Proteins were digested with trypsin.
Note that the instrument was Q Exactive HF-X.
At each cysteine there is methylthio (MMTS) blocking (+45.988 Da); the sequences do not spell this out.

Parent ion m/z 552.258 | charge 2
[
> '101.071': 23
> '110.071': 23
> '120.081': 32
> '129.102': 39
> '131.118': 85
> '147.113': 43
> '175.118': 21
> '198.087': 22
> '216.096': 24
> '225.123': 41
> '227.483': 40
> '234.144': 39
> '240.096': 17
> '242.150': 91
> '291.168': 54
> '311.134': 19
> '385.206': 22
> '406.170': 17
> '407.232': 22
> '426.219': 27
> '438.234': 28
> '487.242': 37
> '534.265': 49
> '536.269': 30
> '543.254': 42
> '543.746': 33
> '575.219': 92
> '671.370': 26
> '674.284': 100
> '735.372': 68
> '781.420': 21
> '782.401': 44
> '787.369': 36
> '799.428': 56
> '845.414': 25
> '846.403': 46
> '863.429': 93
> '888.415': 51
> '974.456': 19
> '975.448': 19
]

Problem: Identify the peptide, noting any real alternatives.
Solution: QSTIVCHNR
Chance of being right: 99%

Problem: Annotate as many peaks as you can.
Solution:
101.071	a1
110.071	immonium H
175.118	y1
198.087	b2-H2O
216.096	b2
426.219	y3
543.254	parent-H2O++
543.746	parent-NH3++
575.219	y4
674.284	y5
787.369	y6
888.415	y7
975.448	y8

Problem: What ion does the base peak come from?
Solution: Peak m/z 674.284 -> y5: the last 5 residues (VCHNR), charge 1+.

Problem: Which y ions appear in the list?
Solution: y1, y3, y4, y5, y6, y7 and y8.

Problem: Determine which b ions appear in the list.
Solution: b2.

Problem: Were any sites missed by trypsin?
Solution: None were missed.